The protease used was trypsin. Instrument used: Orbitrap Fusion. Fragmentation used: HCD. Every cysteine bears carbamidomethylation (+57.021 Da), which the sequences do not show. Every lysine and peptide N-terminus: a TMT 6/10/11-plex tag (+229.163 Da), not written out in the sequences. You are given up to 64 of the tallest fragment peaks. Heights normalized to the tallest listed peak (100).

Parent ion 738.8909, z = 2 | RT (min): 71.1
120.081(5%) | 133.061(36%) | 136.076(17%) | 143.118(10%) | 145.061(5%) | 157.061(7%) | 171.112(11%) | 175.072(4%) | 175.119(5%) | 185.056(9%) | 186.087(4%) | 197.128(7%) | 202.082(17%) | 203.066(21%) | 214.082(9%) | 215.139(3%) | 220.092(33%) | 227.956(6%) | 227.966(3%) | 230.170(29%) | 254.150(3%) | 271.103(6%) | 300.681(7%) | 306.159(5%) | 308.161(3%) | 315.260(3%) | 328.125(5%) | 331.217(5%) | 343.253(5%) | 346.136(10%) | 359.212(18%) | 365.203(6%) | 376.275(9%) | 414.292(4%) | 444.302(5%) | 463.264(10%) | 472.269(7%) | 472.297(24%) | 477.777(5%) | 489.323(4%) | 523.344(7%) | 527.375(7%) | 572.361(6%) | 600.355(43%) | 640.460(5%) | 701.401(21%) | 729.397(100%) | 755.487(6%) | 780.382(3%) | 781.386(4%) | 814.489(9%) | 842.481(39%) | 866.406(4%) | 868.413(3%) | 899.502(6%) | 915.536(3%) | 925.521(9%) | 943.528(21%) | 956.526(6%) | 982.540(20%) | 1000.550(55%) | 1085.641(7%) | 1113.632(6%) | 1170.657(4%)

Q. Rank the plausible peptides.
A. ELQELTGIGSSN 99%

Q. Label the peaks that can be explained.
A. y1 133.061 | GI-CO internal 143.118 | GS internal 145.061 | SS-H2O internal 157.061 | GI internal 171.112 | SS internal 175.072 | LT-H2O internal 197.128 | y2-H2O 202.082 | y2-NH3 203.066 | LT internal 215.139 | y2 220.092 | intact tag 230.170 | a1 331.217 | y4-H2O 346.136 | b1 359.212 | a2 444.302 | b2 472.297 | a3 572.361 | b3 600.355 | a4 701.401 | b4 729.397 | a5 814.489 | b5 842.481 | a6 915.536 | b6-H2O 925.521 | b6 943.528 | b7-H2O 982.540 | b7 1000.550 | a8 1085.641 | b8 1113.632 | b9 1170.657

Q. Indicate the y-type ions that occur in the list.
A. y1 and y2.

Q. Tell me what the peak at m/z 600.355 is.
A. That's b3 at m/z 600.355, in other words the first 3 residues (ELQ), charge 1+.

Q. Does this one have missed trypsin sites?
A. No, none.

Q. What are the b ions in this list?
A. b1, b2, b3, b4, b5, b6, b7, b8 and b9.